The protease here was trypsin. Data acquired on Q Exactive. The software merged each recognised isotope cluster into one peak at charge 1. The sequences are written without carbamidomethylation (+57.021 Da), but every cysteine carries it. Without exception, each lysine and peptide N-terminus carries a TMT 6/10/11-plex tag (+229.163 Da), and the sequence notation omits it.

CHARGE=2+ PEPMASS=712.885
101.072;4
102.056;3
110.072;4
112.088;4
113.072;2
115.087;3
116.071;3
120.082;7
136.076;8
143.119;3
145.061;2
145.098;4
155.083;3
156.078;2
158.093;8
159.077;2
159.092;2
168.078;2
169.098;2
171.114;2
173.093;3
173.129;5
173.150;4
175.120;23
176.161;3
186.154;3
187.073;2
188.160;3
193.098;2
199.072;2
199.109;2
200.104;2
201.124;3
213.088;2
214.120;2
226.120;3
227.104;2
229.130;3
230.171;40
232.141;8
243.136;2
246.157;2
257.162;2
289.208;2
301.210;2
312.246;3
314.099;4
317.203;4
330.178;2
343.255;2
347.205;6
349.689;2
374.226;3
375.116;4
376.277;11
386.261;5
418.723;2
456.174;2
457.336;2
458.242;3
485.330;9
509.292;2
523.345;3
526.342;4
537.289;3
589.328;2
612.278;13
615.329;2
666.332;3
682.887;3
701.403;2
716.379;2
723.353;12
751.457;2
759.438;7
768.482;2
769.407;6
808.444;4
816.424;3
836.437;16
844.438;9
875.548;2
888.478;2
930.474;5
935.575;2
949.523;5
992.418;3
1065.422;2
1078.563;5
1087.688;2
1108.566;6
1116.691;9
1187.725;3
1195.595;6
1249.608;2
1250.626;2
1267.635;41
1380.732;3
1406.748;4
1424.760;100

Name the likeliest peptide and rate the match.
1. SGYEGLLETAR	99%

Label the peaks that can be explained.
102.056  imm E
112.088  imm R-NH3
136.076  imm Y
158.093  y(1)-NH3
175.120  y(1)
229.130  y(2)-NH3
230.171  tag ion
246.157  y(2)
289.208  a(1)
317.203  b(1)
330.178  y(3)-NH3
347.205  y(3)
374.226  b(2)
458.242  y(4)-H2O
509.292  a(3)
537.289  b(3)
589.328  y(5)
666.332  b(4)
723.353  b(5)
759.438  y(7)
808.444  a(6)
836.437  b(6)
888.478  y(8)
949.523  b(7)
1078.563  b(8)
1108.566  y(10)
1424.760  parent

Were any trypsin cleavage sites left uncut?
The peptide contains none.

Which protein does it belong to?
Major surface protein 3 (H16_A2393, Q0K933), residues 69 to 79.

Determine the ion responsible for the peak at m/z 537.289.
Ion b(3) is the peak at m/z 537.289: the first 3 residues (SGY), charge 1+.